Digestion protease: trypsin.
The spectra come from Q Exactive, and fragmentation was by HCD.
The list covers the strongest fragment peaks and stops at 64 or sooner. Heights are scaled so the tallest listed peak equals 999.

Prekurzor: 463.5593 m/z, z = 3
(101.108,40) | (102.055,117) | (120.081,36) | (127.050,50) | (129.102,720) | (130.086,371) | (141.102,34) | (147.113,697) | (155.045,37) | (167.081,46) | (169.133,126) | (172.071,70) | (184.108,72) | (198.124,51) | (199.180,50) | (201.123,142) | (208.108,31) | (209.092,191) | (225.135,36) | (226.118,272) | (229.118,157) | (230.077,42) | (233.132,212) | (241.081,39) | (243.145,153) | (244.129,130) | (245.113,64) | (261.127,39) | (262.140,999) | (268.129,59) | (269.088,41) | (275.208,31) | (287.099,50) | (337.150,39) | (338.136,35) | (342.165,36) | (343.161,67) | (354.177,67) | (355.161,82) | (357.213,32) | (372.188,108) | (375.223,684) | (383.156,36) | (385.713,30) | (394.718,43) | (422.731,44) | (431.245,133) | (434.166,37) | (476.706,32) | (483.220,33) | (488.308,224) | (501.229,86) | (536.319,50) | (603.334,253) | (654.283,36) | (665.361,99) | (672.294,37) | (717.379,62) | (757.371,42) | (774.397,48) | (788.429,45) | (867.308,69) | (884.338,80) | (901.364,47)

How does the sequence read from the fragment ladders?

With m/z 463.5593 and charge 3+, the precursor has a neutral mass of 1387.656 Da.

y-ion ladder, read starting at the C-terminus, from H2O plus a proton (19.018):
y1 147.113: +128.095 = K
y2 262.140: +115.027 = D
y3 375.223: +113.083 = L/I
y4 488.308: +113.085 = L/I
y5 603.334: +115.026 = D
y6 717.379: +114.045 = N
y7 774.397: +57.018 = G
Beyond the last y ion, up to the whole peptide (MH+): 614.27 = an unresolved gap

From the N-terminus, the b series, with one proton (1.007) as its origin:
b2 243.145: +242.138 = a gap (could be E + L/I, or K + N, in either order)
b3 372.188: +129.043 = E
b4 501.229: +129.041 = E
b6 672.294: +171.065 = a gap (could be G + N, in either order)
b8 901.364: +229.070 = a gap (could be D + N, in either order)

b 501.229 plus y 774.397 differs from the neutral mass plus two protons by 114.04 = N

So far the sequence reads [gap 242.138]EENGNDLLDK, with masses in place of the unread parts. Any L could be I.

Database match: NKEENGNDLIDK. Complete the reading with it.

242.138 Da is NK, whose residues add up to 242.138.
Peptide mass: 1387.658 Da (calculated).

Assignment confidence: 0.99
Peak assignments: 147.11: y1; 262.14: y2; 375.22: y3; 488.31: y4; 603.33: y5; 717.38: y6; 774.40: y7; 243.15: b2; 372.19: b3; 501.23: b4; 672.29: b6; 901.36: b8; 129.10: y1-18; 130.09: y1-17; 244.13: y2-18; 245.11: y2-17; 357.21: y3-18; 757.37: y7-17; 225.14: b2-18; 226.12: b2-17; 354.18: b3-18; 355.16: b3-17; 483.22: b4-18; 654.28: b6-18; 884.34: b8-17; 172.07: internal NG; 201.12: internal DL-28; 229.12: internal DL; 230.08: internal ND; 287.10: internal GND; 343.16: internal NDL; 101.11: imm. K; 102.06: imm. E